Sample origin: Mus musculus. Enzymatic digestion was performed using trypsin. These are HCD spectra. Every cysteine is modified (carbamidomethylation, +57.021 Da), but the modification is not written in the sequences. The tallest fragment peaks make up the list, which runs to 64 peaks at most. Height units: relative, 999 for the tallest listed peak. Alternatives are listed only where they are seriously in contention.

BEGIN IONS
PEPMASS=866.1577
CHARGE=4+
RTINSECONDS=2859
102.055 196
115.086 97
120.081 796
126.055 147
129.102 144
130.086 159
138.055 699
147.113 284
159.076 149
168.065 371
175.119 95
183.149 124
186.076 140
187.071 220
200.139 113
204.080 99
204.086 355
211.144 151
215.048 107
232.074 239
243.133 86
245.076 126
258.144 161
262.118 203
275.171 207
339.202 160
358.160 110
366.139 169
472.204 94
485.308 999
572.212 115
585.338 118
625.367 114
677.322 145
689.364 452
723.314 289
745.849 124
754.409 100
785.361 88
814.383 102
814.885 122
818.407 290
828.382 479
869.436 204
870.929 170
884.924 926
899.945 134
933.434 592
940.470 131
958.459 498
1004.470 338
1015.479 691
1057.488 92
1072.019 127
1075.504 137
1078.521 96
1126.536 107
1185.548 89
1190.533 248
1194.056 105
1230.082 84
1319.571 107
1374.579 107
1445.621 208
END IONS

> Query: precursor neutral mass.
3460.602 Da = 4 × (m/z − 1.00728).

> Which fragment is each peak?
147.113: y1+, 275.171: y2+, 485.308: y4+, 689.364: y6+, 818.407: y7+, 933.434: y8+, 1004.470: y9+, 1075.504: y10+, 1190.533: y11+, 1319.571: y12+, 232.074: b2+, 1374.579: b13+, 1445.621: b14+, 723.314: b14++, 828.382: b16++, 884.924: b17++, 958.459: b18++, 1015.479: b19++, 677.322: b19+++, 1072.019: b20++, 1194.056: b22++, 129.102: y1-H2O+, 130.086: y1-NH3+, 258.144: y2-NH3+, 625.367: y6-CH4SO+, 754.409: y7-CH4SO+, 869.436: y8-CH4SO+, 940.470: y9-CH4SO+, 1057.488: y10-H2O+, 1126.536: y11-CH4SO+, 572.212: b6-H2O+, 1185.548: b22-NH3++, 204.080: a2+, 159.076: int DA-CO, 183.149: int PL-CO, 187.071: int DA, 211.144: int PL, 243.133: int LE, 245.076: int ED, 262.118: int FN, 339.202: int PLQ, 358.160: int LED, 472.204: int NLED, 585.338: int PLIFN, 102.055: Imm-E, 120.081: Imm-F

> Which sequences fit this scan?
ACDGSVGPEQHHVAPLIFNLEDAADEGM[Oxidation]PLQK
Probability correct: 0.99